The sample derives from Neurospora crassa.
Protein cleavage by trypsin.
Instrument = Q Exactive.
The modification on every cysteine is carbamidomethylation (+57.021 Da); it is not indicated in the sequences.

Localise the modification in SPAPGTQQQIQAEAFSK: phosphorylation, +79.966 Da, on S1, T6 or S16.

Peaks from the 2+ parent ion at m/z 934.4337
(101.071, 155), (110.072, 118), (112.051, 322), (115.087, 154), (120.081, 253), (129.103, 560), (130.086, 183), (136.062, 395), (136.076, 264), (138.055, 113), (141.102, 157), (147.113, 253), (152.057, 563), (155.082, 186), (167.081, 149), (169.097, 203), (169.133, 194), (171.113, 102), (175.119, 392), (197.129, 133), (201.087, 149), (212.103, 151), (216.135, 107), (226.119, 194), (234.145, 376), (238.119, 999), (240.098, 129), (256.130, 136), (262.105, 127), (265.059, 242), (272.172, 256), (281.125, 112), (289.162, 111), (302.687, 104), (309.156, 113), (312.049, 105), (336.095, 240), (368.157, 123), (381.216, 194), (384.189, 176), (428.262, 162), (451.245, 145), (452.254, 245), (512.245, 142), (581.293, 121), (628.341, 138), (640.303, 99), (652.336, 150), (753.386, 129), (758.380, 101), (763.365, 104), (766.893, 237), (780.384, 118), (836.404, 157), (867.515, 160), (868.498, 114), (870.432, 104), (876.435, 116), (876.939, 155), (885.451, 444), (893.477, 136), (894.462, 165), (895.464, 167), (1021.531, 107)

The site is S1, and the peptide is written S[Phospho]PAPGTQQQIQAEAFSK. On the basis of b2+ at 265.059, b3+ at 336.095 and y14++ at 766.893, the site that fits is S1, not T6. The site that agrees with y2+ at 234.145, b2+ at 265.059 and y4+ at 452.254 is S1 and not S16.

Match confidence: high
Fragment assignments: 101.071 -> immonium Q, 120.081 -> immonium F, 129.103 -> y1-H2O+, 130.086 -> y1-NH3+, 147.113 -> y1+, 167.081 -> b2-H3PO4+, 216.135 -> y2-H2O+, 226.119 -> internal APG, 234.145 -> y2+, 238.119 -> b3-H3PO4+, 256.130 -> internal PGT, 265.059 -> b2+, 336.095 -> b3+, 381.216 -> y3+, 384.189 -> internal PGTQ, 452.254 -> y4+, 512.245 -> internal PGTQQ, 581.293 -> y5+, 640.303 -> internal PGTQQQ, 652.336 -> y6+, 758.380 -> y14-NH3++, 763.365 -> y7-NH3+, 766.893 -> y14++, 780.384 -> y7+, 876.435 -> y8-NH3+, 885.451 -> parent-H3PO4++, 893.477 -> y8+, 1021.531 -> y9+